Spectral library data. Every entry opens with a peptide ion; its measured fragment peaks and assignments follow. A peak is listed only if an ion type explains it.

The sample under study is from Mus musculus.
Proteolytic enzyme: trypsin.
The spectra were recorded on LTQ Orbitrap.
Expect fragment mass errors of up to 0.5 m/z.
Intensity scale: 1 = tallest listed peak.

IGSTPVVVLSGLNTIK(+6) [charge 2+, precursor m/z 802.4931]
[481.31, 0.07] y4
[537.19, 0.07] b6-H2O
[555.21, 0.07] b6
[623.34, 0.10] y12++
[636.23, 0.12] b7-H2O
[651.43, 0.44] y6
[717.35, 0.10] y14++
[738.39, 0.44] y7
[753.40, 0.16] b8
[793.46, 0.26] precursor-H2O++
[848.45, 0.11] b9-H2O
[851.52, 0.25] y8
[950.58, 0.43] y9
[1049.48, 0.26] y10
[1245.56, 1.00] y12
Match confidence: very high, 99%

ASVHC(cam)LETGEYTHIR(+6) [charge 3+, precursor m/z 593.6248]
[395.19, 0.19] b4
[431.30, 0.51] y3
[441.31, 0.43] y7++
[482.83, 0.25] y8-H2O++
[491.90, 0.89] y8++
[532.48, 0.93] y4
[533.37, 0.19] y4 iso1
[615.39, 0.25] b11-H2O++
[683.90, 0.26] y11-H2O++
[692.81, 0.67] y11++
[695.47, 1.00] y5
[743.31, 0.22] b13++
[761.43, 0.91] y12++
[779.45, 0.20] b7-H2O
[797.39, 0.64] b7
[798.48, 0.19] b7 iso1
[811.10, 0.32] y13++
[824.54, 0.23] y6
[881.49, 0.50] y7
Match confidence: very high, 99%